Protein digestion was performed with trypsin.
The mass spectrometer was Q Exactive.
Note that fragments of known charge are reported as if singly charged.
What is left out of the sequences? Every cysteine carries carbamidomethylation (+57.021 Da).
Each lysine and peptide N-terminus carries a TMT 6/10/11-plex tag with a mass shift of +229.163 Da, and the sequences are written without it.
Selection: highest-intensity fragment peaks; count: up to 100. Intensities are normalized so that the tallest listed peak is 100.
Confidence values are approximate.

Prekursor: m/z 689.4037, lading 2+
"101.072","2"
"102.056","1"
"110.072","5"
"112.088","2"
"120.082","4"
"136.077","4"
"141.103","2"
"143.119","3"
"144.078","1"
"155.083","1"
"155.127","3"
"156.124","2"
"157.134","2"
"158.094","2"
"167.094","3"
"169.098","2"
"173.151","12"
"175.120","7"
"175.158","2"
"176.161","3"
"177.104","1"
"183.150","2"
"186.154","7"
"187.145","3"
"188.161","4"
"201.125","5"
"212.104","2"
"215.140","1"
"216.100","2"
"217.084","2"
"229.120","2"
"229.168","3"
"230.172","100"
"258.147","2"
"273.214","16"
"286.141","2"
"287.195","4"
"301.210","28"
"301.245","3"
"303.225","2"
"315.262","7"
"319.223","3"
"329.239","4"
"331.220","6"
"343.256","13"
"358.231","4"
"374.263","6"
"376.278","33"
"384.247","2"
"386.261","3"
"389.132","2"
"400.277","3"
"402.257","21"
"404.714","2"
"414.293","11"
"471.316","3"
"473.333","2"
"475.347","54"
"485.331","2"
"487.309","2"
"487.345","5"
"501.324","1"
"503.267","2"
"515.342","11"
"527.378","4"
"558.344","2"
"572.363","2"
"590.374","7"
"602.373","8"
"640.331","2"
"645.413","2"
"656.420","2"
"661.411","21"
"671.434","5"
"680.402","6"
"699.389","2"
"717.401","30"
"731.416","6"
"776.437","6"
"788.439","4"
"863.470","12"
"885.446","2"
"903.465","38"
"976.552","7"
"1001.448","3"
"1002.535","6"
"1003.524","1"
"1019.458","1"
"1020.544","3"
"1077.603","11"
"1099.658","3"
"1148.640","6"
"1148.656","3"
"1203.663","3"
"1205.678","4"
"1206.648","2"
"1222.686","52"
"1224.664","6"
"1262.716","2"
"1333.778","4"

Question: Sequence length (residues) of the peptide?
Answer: Peptide length = 9 residues.

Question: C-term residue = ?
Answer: K (lysine).

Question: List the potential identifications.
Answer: ATLSDADVK
Probability correct: 0.99

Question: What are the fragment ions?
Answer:
| m/z | ion |
|---|---|
| 376.278 | y1 |
| 475.347 | y2 |
| 590.374 | y3 |
| 661.411 | y4 |
| 776.437 | y5 |
| 863.470 | y6 |
| 976.552 | y7 |
| 1077.603 | y8 |
| 301.210 | b1 |
| 402.257 | b2 |
| 515.342 | b3 |
| 602.373 | b4 |
| 717.401 | b5 |
| 788.439 | b6 |
| 903.465 | b7 |
| 1002.535 | b8 |
| 572.363 | y3-H2O |
| 384.247 | b2-H2O |
| 699.389 | b5-H2O |
| 273.214 | a1 |
| 374.263 | a2 |
| 487.345 | a3 |
| 680.402 | p-H2O 2+ |
| 187.145 | int TL-CO |
| 201.125 | int LS |
| 215.140 | int TL |
| 286.141 | int ADV |
| 389.132 | int SDAD |
| 230.172 | intact tag |

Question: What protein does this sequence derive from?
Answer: Zn-dependent protease with chaperone function (htpX1, Q0K9K3), residues 59 to 67 (not unique: other genes encoding it, 1).

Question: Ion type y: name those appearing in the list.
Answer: y1, y2, y3, y4, y5, y6, y7 and y8.

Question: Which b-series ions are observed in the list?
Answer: b1, b2, b3, b4, b5, b6, b7 and b8.